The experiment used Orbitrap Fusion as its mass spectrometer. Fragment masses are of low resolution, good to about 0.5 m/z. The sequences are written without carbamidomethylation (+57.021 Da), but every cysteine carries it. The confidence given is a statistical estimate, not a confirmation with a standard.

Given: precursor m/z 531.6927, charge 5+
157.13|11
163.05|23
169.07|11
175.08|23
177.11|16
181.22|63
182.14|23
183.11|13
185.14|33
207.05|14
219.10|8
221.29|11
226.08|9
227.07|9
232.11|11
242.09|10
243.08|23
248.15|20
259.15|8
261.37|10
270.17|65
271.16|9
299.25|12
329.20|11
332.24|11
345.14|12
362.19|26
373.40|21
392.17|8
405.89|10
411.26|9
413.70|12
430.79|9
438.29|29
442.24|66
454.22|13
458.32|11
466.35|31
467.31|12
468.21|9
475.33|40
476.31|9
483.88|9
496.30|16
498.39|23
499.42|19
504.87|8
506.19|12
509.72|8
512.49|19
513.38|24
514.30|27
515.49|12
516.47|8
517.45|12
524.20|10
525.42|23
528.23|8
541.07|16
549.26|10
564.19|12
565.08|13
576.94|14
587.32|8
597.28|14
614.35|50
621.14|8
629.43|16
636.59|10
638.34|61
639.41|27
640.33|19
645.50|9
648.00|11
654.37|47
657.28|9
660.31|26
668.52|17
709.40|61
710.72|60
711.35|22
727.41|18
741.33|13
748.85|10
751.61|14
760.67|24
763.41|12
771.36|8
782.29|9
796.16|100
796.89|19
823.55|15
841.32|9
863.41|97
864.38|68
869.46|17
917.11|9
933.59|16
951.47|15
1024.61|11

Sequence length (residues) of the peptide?
The peptide has 23 residues.

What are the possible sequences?
- RLPVTNEM[+15.9949]VHNLVAIELAYINTK - 99%

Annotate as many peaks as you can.
  796.16 b14++
  270.17 b2+
  638.34 y5+
  709.40 y6+
  710.72 b12++
  654.37 b11++
  475.33 y4+
  466.35 b4+
  639.41 y5+ M+1
  362.19 y3+
  760.67 b13++
  248.15 y2+
  951.47 y8+
  597.28 b10++
  467.31 b4+ M+1
  345.14 y3-NH3+
  405.89 b7++
  476.31 y4+ M+1
  917.11 b16++

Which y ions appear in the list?
y2, y3, y4, y5, y6 and y8.

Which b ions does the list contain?
b2, b4, b7, b10, b11, b12, b13, b14 and b16.

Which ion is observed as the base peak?
Assignment for m/z 796.16: b14++, i.e. the first 14 residues (RLPVTNEMVHNLVA), charge 2+.